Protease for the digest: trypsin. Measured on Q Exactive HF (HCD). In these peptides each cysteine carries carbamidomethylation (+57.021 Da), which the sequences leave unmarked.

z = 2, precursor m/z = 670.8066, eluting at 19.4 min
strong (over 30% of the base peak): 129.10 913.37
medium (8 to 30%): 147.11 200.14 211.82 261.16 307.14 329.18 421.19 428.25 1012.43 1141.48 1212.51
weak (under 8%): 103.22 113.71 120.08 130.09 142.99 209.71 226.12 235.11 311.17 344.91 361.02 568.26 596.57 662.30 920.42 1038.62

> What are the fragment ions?
120.08 imm. F; 129.10 y1-H2O+; 130.09 y1-NH3+; 147.11 y1+; 200.14 b2+; 261.16 y2+; 311.17 b3-H2O+; 329.18 b3+; 421.19 y3+; 428.25 b4+; 568.26 y4+; 662.30 parent-NH3++; 913.37 y7+; 920.42 b8+; 1012.43 y8+; 1141.48 y9+; 1212.51 y10+

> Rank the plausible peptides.
KAEVGCQFCNK, confident